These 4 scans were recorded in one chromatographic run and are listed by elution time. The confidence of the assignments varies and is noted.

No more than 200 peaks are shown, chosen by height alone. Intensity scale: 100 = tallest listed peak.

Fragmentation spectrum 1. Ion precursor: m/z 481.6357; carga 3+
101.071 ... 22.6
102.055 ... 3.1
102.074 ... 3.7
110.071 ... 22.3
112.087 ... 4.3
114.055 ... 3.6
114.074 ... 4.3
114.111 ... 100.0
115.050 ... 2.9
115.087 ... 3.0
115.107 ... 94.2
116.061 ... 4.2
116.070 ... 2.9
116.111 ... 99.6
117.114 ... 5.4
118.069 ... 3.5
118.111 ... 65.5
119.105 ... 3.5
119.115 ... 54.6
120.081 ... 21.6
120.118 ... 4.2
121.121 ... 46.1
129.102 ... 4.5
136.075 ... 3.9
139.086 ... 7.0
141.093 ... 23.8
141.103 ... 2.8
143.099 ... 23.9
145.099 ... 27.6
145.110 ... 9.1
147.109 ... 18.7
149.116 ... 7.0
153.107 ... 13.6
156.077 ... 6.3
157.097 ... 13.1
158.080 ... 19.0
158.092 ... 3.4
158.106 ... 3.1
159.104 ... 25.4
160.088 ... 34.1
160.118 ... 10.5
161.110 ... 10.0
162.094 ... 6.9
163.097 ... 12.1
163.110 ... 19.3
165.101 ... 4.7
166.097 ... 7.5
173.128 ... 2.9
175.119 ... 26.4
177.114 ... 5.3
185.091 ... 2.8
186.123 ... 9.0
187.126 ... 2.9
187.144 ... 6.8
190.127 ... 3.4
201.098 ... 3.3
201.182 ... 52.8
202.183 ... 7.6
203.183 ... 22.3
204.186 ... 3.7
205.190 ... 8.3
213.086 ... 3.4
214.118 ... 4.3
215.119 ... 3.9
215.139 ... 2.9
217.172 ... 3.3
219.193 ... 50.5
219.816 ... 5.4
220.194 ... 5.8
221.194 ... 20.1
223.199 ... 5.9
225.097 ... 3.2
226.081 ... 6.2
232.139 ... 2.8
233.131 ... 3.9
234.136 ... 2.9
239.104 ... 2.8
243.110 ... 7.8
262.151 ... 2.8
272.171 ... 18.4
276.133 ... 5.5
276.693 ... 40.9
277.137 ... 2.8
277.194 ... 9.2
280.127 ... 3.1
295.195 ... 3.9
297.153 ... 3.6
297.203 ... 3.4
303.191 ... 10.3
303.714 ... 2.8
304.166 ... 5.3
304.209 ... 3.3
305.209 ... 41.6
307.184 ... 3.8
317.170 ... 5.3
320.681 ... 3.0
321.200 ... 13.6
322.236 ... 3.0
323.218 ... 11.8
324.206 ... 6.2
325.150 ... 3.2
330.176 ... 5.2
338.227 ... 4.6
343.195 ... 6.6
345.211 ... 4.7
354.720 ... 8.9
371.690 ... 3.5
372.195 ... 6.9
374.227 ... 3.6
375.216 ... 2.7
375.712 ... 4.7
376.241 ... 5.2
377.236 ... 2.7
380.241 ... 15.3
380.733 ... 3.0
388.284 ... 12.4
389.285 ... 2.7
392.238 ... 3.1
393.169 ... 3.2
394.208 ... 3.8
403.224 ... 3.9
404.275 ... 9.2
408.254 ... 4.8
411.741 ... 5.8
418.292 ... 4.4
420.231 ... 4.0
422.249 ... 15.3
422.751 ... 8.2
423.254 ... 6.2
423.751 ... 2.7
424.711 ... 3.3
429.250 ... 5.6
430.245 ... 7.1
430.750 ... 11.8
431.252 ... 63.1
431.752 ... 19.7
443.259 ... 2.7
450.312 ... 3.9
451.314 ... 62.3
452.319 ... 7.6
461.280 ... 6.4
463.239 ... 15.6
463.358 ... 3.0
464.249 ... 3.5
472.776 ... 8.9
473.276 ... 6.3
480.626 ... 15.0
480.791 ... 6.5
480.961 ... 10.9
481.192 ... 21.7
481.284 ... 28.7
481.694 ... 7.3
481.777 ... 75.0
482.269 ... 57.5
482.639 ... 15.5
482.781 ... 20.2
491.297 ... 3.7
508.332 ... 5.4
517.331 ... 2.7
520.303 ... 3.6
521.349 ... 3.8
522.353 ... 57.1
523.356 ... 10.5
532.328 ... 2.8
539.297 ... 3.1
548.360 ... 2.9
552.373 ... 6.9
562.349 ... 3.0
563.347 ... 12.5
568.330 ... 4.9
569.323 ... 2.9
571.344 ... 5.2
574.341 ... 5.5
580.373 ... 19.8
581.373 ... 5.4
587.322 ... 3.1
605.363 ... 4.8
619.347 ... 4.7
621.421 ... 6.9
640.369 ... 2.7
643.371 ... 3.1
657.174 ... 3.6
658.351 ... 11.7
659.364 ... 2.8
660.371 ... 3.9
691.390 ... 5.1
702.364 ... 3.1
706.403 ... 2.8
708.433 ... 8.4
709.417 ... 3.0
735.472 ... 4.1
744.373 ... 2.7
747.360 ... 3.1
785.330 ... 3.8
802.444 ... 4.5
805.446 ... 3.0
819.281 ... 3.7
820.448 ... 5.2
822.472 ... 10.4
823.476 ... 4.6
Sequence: K(+304.21)FQNVAK(+304.21) 45% / other 55%
Measured neutral mass: 1441.885 Da
What each peak is: y1 (451.314); y2 (522.353); y3 (621.421); y4 (735.472); b2 (580.373); b3 (708.433); b3^2+ (354.720); b4 (822.472); b4^2+ (411.741); b5^2+ (461.280); b2-NH3 (563.347); b4-NH3 (805.446); b4-NH3^2+ (403.224); a2 (552.373); imm(Q) (101.071); tag reporter (114.111); tag reporter (115.107); tag reporter (116.111); tag reporter (117.114); tag reporter (118.111); tag reporter (119.105); tag reporter (119.115); tag reporter (120.118); tag reporter (121.121); imm(Q) isotope (102.074); y1 isotope (452.319); y2 isotope (523.356); b2 isotope (581.373); b4 isotope (823.476)

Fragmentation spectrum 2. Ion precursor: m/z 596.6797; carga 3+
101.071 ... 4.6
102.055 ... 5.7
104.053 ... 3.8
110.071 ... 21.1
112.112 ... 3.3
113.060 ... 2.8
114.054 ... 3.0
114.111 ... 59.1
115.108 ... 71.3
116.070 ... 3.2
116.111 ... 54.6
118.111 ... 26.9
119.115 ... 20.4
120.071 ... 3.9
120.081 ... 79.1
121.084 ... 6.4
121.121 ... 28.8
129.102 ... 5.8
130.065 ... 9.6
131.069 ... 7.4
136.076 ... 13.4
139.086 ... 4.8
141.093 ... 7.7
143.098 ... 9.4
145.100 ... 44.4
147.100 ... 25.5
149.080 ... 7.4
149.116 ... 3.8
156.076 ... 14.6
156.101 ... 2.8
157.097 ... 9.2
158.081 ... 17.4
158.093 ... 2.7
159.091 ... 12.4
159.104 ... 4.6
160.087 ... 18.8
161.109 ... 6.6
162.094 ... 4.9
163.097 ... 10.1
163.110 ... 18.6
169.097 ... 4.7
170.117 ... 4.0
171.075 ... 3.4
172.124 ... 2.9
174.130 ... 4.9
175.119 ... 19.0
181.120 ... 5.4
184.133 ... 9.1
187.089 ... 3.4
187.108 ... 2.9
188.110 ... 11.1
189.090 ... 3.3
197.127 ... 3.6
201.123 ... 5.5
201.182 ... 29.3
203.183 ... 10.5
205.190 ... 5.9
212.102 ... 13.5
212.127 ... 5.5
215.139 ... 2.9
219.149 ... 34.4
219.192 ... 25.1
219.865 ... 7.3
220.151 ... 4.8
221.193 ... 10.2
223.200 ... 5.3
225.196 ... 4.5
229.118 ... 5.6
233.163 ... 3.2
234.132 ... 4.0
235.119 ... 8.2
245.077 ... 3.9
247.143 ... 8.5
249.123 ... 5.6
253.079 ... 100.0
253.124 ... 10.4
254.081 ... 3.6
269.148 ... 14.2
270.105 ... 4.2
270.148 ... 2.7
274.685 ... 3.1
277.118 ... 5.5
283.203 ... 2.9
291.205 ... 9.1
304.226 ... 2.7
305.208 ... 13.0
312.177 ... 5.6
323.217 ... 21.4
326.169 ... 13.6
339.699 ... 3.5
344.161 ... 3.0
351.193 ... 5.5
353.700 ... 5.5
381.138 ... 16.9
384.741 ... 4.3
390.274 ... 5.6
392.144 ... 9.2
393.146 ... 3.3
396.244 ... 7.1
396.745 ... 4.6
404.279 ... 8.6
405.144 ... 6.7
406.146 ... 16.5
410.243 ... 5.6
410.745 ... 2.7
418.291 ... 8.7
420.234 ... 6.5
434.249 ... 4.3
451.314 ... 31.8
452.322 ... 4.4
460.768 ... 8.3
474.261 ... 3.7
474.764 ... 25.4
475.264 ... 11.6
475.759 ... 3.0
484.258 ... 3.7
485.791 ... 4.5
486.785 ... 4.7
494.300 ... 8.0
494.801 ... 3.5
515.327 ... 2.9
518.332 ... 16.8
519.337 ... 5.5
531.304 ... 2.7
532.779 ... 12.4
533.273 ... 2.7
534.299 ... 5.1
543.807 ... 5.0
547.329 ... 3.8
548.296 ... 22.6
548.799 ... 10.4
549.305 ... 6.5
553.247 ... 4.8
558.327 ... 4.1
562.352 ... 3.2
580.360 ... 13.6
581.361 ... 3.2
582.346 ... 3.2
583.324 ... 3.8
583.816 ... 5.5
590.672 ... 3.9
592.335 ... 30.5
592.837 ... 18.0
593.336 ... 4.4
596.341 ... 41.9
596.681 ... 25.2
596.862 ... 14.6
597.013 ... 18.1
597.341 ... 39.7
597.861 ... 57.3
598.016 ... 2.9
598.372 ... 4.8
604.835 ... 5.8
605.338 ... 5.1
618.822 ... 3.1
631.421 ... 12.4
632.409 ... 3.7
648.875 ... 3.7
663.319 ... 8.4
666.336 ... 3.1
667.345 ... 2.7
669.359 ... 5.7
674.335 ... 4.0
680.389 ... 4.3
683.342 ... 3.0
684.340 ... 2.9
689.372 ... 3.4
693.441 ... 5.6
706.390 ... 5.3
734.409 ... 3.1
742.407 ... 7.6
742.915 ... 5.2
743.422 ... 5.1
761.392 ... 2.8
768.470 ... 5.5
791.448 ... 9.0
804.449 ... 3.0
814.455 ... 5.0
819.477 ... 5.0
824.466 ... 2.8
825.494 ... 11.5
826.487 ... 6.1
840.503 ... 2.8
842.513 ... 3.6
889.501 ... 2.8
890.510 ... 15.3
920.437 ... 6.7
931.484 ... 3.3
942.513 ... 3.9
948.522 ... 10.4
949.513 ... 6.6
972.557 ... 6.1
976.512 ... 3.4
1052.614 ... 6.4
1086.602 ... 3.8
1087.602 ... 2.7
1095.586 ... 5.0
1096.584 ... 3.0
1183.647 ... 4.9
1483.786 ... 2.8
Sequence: (+304.21)-RNMLEFLEK(+304.21) 70% / other 30%
Measured neutral mass: 1787.017 Da
What each peak is: y1 (451.314); y2 (580.360); y3 (693.441); y4 (840.503); b3 (706.390); b3^2+ (353.700); b4 (819.477); b4^2+ (410.243); b5 (948.522); b5^2+ (474.764); b6 (1095.586); b6^2+ (548.296); b7^2+ (604.835); b8^2+ (669.359); y2-H2O (562.352); b2-NH3 (558.327); b3-NH3 (689.372); b5-NH3 (931.484); prec-H2O^3+ (590.672); prec^3+ (596.681); imm(E) (102.055); imm(M) (104.053); tag reporter (114.111); tag reporter (115.108); tag reporter (116.111); tag reporter (118.111); tag reporter (119.115); tag reporter (121.121); b4^2+ isotope (410.745); b5^2+ isotope (475.264); b6^2+ isotope (548.799); b6^2+ 2nd isotope (549.305); y2 isotope (581.361); prec^3+ isotope (597.013); b7^2+ isotope (605.338); b6 isotope (1096.584)

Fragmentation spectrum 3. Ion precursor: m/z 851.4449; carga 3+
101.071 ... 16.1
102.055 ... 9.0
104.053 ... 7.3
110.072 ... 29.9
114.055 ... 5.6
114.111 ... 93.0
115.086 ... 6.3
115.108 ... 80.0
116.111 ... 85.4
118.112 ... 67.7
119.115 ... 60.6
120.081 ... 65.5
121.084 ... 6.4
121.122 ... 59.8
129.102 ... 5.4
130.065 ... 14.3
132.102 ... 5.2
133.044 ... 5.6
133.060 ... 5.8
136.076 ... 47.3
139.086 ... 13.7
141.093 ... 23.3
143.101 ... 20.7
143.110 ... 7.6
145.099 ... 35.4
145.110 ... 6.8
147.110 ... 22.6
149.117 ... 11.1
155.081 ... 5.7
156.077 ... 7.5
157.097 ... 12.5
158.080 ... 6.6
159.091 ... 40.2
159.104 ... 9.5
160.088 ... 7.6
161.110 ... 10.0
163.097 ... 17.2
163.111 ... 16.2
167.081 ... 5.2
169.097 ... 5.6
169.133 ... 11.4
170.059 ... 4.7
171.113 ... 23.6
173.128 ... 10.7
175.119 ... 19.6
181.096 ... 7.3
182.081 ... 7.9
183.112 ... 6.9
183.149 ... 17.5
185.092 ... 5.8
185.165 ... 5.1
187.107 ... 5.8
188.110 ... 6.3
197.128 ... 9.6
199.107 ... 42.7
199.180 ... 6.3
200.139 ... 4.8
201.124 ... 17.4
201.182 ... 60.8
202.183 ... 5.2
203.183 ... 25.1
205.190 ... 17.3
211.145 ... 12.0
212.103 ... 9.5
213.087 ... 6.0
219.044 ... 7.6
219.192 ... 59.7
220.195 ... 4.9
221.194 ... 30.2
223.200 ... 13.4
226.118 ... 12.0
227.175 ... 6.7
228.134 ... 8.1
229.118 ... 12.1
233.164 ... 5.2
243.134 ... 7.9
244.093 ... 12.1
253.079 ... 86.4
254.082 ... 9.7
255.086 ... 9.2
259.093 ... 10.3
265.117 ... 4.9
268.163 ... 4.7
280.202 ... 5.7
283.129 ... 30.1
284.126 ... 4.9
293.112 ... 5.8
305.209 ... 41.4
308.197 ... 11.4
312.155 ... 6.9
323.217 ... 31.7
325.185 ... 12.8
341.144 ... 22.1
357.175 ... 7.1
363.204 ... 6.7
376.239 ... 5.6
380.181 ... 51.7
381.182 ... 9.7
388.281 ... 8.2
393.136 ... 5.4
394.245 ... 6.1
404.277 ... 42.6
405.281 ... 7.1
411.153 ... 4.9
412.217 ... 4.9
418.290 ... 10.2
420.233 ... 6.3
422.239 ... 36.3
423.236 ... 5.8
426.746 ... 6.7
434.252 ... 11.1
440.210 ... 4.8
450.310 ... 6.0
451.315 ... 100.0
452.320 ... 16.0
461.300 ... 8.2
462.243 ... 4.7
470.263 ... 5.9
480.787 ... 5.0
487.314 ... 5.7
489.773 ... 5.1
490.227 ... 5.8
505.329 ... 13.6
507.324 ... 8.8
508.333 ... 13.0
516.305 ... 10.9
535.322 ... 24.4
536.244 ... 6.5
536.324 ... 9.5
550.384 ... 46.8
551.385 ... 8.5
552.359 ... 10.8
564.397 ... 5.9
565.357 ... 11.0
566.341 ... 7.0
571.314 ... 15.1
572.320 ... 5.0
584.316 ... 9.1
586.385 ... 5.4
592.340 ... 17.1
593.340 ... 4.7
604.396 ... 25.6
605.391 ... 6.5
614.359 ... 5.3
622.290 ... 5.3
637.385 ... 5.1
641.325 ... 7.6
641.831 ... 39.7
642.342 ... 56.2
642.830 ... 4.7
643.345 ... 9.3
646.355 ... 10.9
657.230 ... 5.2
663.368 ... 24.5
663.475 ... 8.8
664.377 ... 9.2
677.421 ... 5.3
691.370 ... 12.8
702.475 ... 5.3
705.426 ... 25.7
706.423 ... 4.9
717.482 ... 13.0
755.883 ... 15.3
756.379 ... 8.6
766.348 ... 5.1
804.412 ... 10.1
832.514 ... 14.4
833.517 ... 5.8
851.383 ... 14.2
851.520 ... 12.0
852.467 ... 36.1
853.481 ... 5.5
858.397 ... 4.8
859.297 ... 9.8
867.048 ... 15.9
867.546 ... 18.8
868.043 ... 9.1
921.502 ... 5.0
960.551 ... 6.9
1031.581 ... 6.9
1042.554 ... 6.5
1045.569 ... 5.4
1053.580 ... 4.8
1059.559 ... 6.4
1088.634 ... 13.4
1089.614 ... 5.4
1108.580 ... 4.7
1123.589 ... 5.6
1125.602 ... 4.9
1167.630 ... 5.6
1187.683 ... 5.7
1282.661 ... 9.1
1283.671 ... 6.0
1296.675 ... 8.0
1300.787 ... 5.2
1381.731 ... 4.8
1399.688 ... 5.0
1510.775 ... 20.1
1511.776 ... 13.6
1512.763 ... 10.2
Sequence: (+304.21)-EHAPISLDDVEPPLNIQPTY 99%
Elemental formula: C108[13C]7H178N27[15N]O37
Source protein: Transmembrane 9 superfamily member (C7M84_015970, A0A3R7LXS3)
Measured neutral mass: 2551.313 Da
Specificity: one end was not made by the enzyme
What each peak is: y1 (182.081); y2 (283.129); y3 (380.181); y9 (1042.554); b1 (434.252); b2 (571.314); b3 (642.342); b5^2+ (426.746); b6^2+ (470.263); b8 (1167.630); b8^2+ (584.316); b9 (1282.661); b9^2+ (641.831); b10 (1381.731); b10^2+ (691.370); b11 (1510.775); b11^2+ (755.883); b12^2+ (804.412); y2-H2O (265.117); y4-H2O (490.227); b6-H2O (921.502); a3 (614.359); imm(Q) (101.071); imm(E) (102.055); imm(H) (110.072); imm(Y) (136.076); tag reporter (114.111); tag reporter (115.108); tag reporter (116.111); tag reporter (118.112); tag reporter (119.115); tag reporter (121.122); y3 isotope (381.182); b2 isotope (572.320); b3 isotope (643.345); b11^2+ isotope (756.379); b9 isotope (1283.671); b11 isotope (1511.776)

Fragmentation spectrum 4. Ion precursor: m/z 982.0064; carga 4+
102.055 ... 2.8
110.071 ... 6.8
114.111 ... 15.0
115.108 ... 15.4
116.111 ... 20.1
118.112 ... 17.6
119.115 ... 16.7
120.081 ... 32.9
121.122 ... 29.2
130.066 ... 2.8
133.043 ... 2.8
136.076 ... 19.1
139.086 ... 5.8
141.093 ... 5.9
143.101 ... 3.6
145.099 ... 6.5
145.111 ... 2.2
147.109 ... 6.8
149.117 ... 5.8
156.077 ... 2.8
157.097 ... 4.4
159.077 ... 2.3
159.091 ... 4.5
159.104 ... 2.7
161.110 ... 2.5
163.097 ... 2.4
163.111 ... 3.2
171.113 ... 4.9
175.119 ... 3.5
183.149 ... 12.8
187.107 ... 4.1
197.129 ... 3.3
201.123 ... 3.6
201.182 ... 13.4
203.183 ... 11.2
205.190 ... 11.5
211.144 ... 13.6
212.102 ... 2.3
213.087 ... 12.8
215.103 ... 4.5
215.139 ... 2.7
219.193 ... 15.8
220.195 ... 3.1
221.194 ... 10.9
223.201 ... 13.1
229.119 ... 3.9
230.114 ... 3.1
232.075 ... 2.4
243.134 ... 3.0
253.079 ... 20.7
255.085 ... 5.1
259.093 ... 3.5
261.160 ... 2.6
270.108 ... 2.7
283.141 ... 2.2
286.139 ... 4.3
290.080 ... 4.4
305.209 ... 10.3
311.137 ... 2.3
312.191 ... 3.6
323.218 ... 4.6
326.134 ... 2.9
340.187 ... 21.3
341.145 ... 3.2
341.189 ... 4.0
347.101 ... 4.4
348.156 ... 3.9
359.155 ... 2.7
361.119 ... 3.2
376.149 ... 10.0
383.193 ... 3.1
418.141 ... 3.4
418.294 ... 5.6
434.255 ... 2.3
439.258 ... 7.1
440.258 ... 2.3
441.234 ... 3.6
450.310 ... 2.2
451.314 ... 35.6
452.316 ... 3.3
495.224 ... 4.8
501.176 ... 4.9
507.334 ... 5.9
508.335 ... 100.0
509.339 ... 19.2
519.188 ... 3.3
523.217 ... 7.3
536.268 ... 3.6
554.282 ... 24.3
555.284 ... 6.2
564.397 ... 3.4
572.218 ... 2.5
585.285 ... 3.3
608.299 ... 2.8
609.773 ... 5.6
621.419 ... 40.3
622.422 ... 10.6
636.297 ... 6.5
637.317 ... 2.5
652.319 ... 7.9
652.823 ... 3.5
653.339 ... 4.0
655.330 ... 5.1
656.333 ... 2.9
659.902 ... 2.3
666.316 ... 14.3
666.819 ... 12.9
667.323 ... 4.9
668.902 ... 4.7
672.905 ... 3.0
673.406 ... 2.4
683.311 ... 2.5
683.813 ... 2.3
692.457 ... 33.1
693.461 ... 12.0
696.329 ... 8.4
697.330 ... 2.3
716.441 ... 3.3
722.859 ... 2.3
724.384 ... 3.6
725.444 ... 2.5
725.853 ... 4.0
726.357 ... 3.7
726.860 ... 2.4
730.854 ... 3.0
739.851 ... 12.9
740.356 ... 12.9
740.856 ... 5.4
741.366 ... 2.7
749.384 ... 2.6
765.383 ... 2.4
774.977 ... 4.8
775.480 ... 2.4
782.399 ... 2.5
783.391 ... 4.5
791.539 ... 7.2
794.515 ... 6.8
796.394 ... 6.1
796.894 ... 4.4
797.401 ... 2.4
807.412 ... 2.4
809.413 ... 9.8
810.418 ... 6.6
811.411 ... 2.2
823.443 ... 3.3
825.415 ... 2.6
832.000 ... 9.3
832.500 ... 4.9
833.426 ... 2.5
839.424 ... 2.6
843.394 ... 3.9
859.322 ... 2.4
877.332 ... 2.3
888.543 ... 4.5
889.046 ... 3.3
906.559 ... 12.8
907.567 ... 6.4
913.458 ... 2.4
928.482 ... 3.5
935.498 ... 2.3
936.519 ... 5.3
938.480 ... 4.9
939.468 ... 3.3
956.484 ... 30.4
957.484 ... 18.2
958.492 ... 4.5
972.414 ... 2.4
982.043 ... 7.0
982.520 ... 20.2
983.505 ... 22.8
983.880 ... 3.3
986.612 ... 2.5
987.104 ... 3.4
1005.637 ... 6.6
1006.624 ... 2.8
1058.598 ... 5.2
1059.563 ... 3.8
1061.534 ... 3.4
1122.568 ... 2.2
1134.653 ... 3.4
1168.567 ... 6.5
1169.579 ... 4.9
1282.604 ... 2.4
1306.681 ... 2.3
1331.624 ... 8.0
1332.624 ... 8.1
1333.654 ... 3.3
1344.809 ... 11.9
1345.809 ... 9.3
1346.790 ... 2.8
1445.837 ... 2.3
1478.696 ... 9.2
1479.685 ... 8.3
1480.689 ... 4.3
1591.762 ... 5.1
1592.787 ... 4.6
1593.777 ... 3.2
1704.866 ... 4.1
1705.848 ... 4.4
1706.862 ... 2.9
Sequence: LTQTHDLFPDYFILGTEAC(+57.02)EGATPLEVDVALGK(+304.21) 99%
Elemental formula: C170[13C]7H274N41[15N]O56S
Source protein: Glucosylceramidase (C7M84_005259, A0A423TIA5)
Measured neutral mass: 3923.996 Da
What each peak is: y1 (451.314); y2 (508.335); y3 (621.419); y4 (692.457); y5 (791.539); y6 (906.559); y7 (1005.637); y8 (1134.653); y10 (1344.809); y10^2+ (672.905); y11 (1445.837); b2 (215.139); b6 (696.329); b7 (809.413); b8 (956.484); b10 (1168.567); b11 (1331.624); b11^2+ (666.316); b12 (1478.696); b12^2+ (739.851); b13 (1591.762); b13^2+ (796.394); b14 (1704.866); y6-H2O (888.543); b2-H2O (197.129); b8-H2O (938.480); b8-NH3 (939.468); b12-H2O^2+ (730.854); b23-NH3^2+ (1282.604); a8 (928.482); int GT (159.077); int LG (171.113); int PL-CO (183.149); int VD-CO (187.107); int DL-CO (201.123); int PL (211.144); int TQ-H2O (212.102); int PD (213.087); int VD (215.103); int DL (229.119); int TQ (230.114); int AC(+57.02) (232.075); int LE (243.134); int LF (261.160); int YF-CO (283.141); int DVA (286.139); int C(+57.02)E (290.080); int YF (311.137); int TPL (312.191); int PLE (340.187); int C(+57.02)EG (347.101); int GTEA (359.155); int EAC(+57.02) (361.119); int PDY (376.149); int AC(+57.02)EG (418.141); int TPLE (441.234); int FPDY (523.217); int PLEVD (554.282); int PDYFI (636.297); int PDYFIL (749.384); imm(E) (102.055); imm(H) (110.071); imm(C(cam)) (133.043); imm(Y) (136.076); tag reporter (114.111); tag reporter (115.108); tag reporter (116.111); tag reporter (118.112); tag reporter (119.115); tag reporter (121.122); int PLE isotope (341.189); y1 isotope (452.316); y2 isotope (509.339); int PLEVD isotope (555.284); y3 isotope (622.422); b11^2+ isotope (666.819); b11^2+ 2nd isotope (667.323); y10^2+ isotope (673.406); y4 isotope (693.461); b6 isotope (697.330); b12^2+ isotope (740.356); b12^2+ 2nd isotope (740.856); b13^2+ isotope (796.894); b13^2+ 2nd isotope (797.401); b7 isotope (810.418); y6 isotope (907.567); b8 isotope (957.484); b8 2nd isotope (958.492); b10 isotope (1169.579); b11 isotope (1332.624); y10 isotope (1345.809)

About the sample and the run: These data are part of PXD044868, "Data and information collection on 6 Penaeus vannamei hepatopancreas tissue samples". The sample material stems from Penaeus vannamei. Conditions of this sample: material: hepatopancreas; treatment: white spot syndrome virus infection; time: 12 h post infection. Cleavage enzyme: trypsin. MS/MS acquired on Q Exactive HF.